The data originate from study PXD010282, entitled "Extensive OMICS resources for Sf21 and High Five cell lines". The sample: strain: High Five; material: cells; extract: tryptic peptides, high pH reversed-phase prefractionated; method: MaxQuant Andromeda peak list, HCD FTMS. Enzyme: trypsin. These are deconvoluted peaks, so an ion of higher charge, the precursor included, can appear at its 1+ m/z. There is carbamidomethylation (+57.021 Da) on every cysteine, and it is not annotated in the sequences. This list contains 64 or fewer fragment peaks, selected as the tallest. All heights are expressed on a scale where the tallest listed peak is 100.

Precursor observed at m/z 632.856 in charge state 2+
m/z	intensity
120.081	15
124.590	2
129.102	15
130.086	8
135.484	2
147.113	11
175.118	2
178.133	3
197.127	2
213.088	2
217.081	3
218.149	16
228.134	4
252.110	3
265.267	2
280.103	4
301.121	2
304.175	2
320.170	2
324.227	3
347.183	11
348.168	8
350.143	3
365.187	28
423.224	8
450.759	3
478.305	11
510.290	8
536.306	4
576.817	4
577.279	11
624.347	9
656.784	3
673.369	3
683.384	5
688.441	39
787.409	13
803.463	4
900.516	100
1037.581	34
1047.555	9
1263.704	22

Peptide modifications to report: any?
No, nothing to report.

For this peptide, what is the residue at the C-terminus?
It is lysine (K).

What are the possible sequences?
LNHPDPILFAK (confidence 99%)

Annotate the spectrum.
  120.08 F immonium
  129.10 y1-H2O
  130.09 y1-NH3
  147.11 y1
  213.09 int PD
  218.15 y2
  228.13 b2
  252.11 int NH
  324.23 int PIL
  347.18 b3-H2O
  348.17 b3-NH3
  350.14 int HPD
  365.19 b3
  423.22 int PDPI
  450.76 b8++
  478.31 y4
  510.29 y9-H2O++
  536.31 int PDPIL
  577.28 b5
  624.35 prec-NH3++
  688.44 y6
  787.41 b7
  803.46 y7
  900.52 y8
  1037.58 y9
  1047.56 b9